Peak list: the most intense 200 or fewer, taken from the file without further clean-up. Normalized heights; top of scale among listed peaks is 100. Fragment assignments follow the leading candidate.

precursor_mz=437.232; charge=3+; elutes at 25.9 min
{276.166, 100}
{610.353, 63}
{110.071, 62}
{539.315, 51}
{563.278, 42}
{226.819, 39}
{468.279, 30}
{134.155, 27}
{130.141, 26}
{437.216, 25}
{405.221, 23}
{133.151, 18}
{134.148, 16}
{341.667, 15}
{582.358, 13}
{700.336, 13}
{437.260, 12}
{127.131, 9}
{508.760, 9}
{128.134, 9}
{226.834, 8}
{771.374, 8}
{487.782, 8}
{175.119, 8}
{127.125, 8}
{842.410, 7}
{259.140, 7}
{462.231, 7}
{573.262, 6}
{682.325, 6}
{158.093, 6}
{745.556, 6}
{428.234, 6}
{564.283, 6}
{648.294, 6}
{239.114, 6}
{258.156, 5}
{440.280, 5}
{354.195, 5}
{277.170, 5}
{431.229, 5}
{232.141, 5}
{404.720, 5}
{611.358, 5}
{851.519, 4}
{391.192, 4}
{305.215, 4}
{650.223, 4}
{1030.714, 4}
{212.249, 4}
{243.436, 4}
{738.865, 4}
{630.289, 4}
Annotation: 175.119 y1 +R | 276.166 y2 +T | 391.192 y3 +D | 462.231 y4 +A | 563.278 y5 +T | 700.336 y6 +H | 771.374 y7 +A | 842.410 y8 +A | 468.279 b1 +[+304.2071]-Y | 539.315 b2 +A | 610.353 b3 +A | 158.093 y1-NH3 | 258.156 y2-H2O | 259.140 y2-NH3 | 682.325 y6-H2O | 341.667 y6-H2O++ | 508.760 b7-H2O++ | 440.280 a1 | 582.358 a3 | 431.229 precursor-H2O+++ | 239.114 internal HT | 110.071 immonium H | 305.215 intact tag | 127.125 reporter ion | 127.131 reporter ion | 128.134 reporter ion | 130.141 reporter ion | 133.151 reporter ion | 134.148 reporter ion | 134.155 reporter ion | 277.170 y2 M+1 | 564.283 y5 M+1 | 611.358 b3 M+1
Best match: [+304.2071]-YAAHTADTR (99%)
PTMs: a TMTpro tag on the N-terminus
Formula: C50[13C]7H89N15[15N]2O18
Calculated mass: 1308.6747 Da
Bonds covered: 8 of 8
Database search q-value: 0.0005
Observed mass: 1308.674 Da
Order not shown by the fragments: none

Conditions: enzyme=trypsin. Tandem mass spectra were obtained on Orbitrap Fusion Lumos.